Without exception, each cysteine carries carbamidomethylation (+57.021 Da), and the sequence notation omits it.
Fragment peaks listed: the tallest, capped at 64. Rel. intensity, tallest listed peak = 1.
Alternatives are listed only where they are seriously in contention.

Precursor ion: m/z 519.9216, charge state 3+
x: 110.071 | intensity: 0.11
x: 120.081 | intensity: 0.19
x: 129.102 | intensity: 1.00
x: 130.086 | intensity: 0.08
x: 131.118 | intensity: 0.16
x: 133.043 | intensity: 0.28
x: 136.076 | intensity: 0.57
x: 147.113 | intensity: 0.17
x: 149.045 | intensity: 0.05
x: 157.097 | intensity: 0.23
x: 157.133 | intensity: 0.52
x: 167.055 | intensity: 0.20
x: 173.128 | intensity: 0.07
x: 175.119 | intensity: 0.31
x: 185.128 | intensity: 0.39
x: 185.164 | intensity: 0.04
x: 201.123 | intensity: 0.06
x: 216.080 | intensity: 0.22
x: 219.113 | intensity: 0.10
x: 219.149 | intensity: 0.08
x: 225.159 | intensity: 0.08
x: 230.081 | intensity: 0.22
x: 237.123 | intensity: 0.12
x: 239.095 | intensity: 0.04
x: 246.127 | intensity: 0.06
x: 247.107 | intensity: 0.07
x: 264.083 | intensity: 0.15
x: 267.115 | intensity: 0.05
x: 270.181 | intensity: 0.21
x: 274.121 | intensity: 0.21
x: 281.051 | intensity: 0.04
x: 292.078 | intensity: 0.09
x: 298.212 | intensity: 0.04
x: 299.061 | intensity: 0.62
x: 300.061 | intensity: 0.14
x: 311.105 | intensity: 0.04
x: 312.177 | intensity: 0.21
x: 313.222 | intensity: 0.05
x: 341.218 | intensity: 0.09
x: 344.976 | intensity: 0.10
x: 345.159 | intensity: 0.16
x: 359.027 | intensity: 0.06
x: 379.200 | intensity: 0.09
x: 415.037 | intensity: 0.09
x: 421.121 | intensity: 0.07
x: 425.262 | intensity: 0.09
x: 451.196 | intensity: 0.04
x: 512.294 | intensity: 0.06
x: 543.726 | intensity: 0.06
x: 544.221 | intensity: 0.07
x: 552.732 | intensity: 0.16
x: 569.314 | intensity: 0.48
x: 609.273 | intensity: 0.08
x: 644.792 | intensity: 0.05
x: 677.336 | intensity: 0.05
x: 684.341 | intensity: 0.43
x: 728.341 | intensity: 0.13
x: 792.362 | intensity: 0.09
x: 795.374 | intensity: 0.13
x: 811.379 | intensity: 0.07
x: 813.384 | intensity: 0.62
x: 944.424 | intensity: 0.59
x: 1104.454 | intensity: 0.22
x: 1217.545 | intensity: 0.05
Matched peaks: 175.119 [y1], 312.177 [y2], 425.262 [y3], 512.294 [y4], 569.314 [y5], 684.341 [y6], 813.384 [y7], 944.424 [y8], 1104.454 [y9], 552.732 [y9++], 1217.545 [y10], 609.273 [y10++], 644.792 [y11++], 157.097 [b2], 270.181 [b3], 341.218 [b4], 795.374 [y7-H2O], 543.726 [y9-H2O++], 544.221 [y9-NH3++], 129.102 [a2], 313.222 [a4], 157.133 [int. IA-CO], 173.128 [int. SI-CO], 185.128 [int. IA], 201.123 [int. SI], 246.127 [int. LC-CO], 264.083 [int. CM-CO], 274.121 [int. LC], 292.078 [int. CM], 298.212 [int. IAL], 345.159 [int. ALC], 421.121 [int. CME], 110.071 [Imm-H], 133.043 [Imm-C(cam)]
Proposed sequence: GVIALCMEDGSIHR, firm
Formula: C64H108N20O21S2
Precursor mass error: -0.6 ppm
Matched intensity: 65%
Cleavages seen: 12 of 13
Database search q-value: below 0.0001

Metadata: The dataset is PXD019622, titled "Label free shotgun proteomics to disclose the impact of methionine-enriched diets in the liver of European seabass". The sample was obtained from Dicentrarchus labrax. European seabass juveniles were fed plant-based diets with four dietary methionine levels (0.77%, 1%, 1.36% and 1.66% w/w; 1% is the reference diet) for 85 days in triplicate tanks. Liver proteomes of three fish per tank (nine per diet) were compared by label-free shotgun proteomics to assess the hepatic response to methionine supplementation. Recorded for this sample: material: liver; time: 85 days of feeding. The sample was digested using trypsin. Measurements were performed with Q Exactive as the instrument.